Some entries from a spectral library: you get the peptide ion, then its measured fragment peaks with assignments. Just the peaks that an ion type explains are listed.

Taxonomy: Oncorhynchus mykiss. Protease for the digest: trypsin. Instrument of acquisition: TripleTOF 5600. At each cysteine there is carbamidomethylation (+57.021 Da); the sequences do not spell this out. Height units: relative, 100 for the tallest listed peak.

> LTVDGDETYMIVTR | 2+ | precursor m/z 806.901
215.14 20 b2
375.23 20 y3
619.37 40 y5
883.47 43 y7
1012.52 82 y8
1184.57 89 y10
1299.58 100 y11
1398.64 20 y12
1499.72 20 y13
Match confidence: 99%

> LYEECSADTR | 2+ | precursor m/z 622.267
249.16 40 a2
276.16 50 y2
277.15 25 b2
391.19 6 y3
462.23 10 y4
549.27 25 y5
709.28 35 y6
820.33 5 y7-H2O
838.33 25 y7
853.33 3 b7
949.36 8 y8-H2O
967.38 100 y8
968.37 11 b8
1130.45 5 y9
Match confidence: 99%

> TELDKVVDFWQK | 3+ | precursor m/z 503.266
203.11 72 a2
244.13 27 int DK
608.32 24 y4
639.35 100 y10 2+
694.88 18 y11-H2O 2+
703.86 36 y11 2+
723.35 56 y5
822.43 64 y6
900.46 18 b8
921.48 64 y7
Match confidence: 99%